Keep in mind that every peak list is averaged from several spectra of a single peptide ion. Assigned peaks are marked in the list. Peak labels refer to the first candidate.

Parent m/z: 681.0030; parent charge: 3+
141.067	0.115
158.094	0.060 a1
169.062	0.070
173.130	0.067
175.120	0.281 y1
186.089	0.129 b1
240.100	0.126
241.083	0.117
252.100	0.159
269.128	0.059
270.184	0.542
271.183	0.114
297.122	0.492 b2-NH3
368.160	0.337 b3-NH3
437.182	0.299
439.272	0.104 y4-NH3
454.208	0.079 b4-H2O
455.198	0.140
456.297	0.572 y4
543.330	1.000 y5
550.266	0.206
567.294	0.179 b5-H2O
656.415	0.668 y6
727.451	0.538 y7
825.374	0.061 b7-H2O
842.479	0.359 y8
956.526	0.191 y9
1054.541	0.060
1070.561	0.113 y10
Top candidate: [+57.0215]-QQASLEEQNNDALSPAIR (very strong)
PTMs: carbamidomethylation on the N-terminus
Molecular formula: C83H137N27O33
Cleavages seen: 9 of 17
Protein match: Dihydrolipoyllysine-residue succinyltransferase component of 2-oxoglutarate dehydrogenase complex (sucB, P0AFG6)
Species: Escherichia coli

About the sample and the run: Organism of origin: Escherichia coli. The data were collected using HCD fragmentation.